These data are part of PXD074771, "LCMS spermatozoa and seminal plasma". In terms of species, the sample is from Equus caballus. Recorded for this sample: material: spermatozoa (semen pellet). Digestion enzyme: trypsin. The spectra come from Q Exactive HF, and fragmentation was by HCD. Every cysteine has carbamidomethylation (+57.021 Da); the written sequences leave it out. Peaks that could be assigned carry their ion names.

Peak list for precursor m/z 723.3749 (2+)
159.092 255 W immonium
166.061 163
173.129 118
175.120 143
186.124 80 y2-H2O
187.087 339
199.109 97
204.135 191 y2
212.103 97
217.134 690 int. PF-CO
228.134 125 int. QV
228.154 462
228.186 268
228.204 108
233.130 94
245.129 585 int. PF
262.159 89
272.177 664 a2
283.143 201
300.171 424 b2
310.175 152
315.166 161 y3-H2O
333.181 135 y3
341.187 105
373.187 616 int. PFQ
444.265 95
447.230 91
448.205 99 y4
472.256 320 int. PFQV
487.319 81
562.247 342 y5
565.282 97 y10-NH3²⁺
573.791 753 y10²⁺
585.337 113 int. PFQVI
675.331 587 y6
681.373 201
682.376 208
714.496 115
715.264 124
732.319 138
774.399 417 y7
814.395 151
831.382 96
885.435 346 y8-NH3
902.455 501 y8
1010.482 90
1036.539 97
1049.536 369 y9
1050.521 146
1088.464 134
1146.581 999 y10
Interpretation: LWPFQVINDEGK
Match confidence: 99%
Molecular formula: C68H100N16O19
Precursor error: +0.1 ppm
Cleavages seen: 9 of 11
Neutral mass: 1444.735 Da
Residues whose order the peaks leave open: L1-W2, G11-K12